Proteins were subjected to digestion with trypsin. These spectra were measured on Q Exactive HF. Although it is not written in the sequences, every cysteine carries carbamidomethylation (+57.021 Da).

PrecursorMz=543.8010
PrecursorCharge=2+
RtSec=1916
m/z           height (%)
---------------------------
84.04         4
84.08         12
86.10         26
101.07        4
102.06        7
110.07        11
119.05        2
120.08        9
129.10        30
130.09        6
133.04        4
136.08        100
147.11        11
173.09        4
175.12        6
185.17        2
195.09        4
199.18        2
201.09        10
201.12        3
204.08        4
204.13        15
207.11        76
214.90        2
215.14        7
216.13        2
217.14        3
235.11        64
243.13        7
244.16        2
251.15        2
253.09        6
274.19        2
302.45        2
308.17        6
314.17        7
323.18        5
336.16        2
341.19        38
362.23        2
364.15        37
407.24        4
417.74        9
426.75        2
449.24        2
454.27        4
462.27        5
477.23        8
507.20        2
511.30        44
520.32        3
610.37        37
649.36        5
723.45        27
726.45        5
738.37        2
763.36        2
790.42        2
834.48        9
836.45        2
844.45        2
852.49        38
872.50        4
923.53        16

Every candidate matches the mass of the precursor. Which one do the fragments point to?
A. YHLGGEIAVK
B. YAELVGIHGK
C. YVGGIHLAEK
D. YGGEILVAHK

Option: B; peptide: YAELVGIHGK. b and y ion matches: 3 for A, 15 for B, 4 for C and 4 for D.

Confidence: 99%
Peak labels: 84.04 [immonium E-H2O], 84.08 [immonium K-NH3], 86.10 [immonium L/I], 102.06 [immonium E], 110.07 [immonium H], 129.10 [y1-H2O], 130.09 [y1-NH3], 136.08 [immonium Y], 147.11 [y1], 173.09 [int. AE-CO], 195.09 [int. HG], 201.09 [int. AE], 204.13 [y2], 207.11 [a2], 215.14 [int. EL-CO], 235.11 [b2], 243.13 [int. EL], 251.15 [int. IH], 308.17 [int. GIH], 314.17 [int. AEL], 323.18 [y3-H2O], 336.16 [a3], 341.19 [y3], 362.23 [y7²⁺], 364.15 [b3], 407.24 [int. VGIH], 417.74 [y8-H2O²⁺], 426.75 [y8²⁺], 449.24 [a4], 454.27 [y4], 462.27 [y9²⁺], 477.23 [b4], 511.30 [y5], 610.37 [y6], 723.45 [y7], 834.48 [y8-H2O], 852.49 [y8], 923.53 [y9]